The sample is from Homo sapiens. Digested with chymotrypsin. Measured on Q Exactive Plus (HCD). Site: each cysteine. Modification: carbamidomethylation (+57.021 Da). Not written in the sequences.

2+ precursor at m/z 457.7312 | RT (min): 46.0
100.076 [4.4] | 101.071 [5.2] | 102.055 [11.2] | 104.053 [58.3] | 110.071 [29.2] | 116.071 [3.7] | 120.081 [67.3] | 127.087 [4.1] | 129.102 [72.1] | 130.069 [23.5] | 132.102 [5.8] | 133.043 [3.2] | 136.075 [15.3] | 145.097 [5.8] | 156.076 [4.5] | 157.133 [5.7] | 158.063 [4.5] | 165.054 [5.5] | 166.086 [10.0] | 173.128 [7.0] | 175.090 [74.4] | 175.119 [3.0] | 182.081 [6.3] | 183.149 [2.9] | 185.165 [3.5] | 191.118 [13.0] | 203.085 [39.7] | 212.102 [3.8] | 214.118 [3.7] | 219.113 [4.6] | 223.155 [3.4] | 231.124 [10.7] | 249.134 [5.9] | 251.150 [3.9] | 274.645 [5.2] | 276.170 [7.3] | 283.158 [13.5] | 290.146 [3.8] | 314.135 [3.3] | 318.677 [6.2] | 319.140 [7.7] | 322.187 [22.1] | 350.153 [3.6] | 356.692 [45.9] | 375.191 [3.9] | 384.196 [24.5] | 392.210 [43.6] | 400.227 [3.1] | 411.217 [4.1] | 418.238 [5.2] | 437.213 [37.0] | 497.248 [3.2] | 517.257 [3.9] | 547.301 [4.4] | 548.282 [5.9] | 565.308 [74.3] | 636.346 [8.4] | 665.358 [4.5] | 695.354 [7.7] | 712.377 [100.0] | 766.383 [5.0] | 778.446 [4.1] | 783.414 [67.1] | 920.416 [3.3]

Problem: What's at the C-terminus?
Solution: F = phenylalanine.

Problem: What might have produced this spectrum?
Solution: MAFKDRF, probability 0.99

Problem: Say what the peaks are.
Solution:
y(5) 712.377
a(2) 175.090
y(4) 565.308
imm F 120.081
y(6) 783.414
imm M 104.053
y(5)²⁺ 356.692
y(6)²⁺ 392.210
b(2) 203.085
y(3) 437.213
y(2) 322.187
y(4)²⁺ 283.158
int. AF-CO 191.118
y(1) 166.086
y(5)-NH3 695.354
int. FK 276.170
y(4)-NH3 548.282
y(4)-NH3²⁺ 274.645
y(6)-NH3 766.383
int. AF 219.113
y(4)-H2O 547.301
b(6)²⁺ 375.191
b(3) 350.153
int. KDR 400.227

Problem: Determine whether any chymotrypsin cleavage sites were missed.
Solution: 1 found, after F3.

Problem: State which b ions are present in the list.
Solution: b2, b3 and b6.

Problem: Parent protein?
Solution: Dihydropyrimidinase-related protein 2 (DPYSL2, Q16555), residues 168 to 174.

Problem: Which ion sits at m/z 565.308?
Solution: The peak at m/z 565.308 comes from y(4), that is, the last 4 residues (KDRF), charge 1+.